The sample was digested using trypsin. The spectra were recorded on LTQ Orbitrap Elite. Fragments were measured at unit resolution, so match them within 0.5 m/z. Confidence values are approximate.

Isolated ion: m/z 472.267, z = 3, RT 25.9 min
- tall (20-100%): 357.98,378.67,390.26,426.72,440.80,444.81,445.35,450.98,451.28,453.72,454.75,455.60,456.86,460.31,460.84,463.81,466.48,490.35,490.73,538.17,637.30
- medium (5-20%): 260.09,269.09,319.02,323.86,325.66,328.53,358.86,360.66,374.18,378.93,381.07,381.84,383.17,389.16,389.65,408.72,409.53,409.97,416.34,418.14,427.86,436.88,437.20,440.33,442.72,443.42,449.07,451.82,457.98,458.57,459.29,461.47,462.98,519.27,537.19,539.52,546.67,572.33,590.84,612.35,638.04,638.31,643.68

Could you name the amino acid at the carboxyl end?
R (arginine).

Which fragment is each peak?
389.16 [y3], 490.35 [y4], 637.30 [y5], 490.73 [y8++]

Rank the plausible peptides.
KGHLTLQM(ox)TTLR
Match probability: 99%

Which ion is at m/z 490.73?
m/z 490.73 is labelled y8++, which refers to the last 8 residues (TLQMTTLR), charge 2+.

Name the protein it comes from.
Phenylalanine--tRNA ligase alpha subunit (pheS, P67037), residues 35 to 46.

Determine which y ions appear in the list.
y3, y4, y5 and y8.

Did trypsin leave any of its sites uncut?
After K1; 1 in total.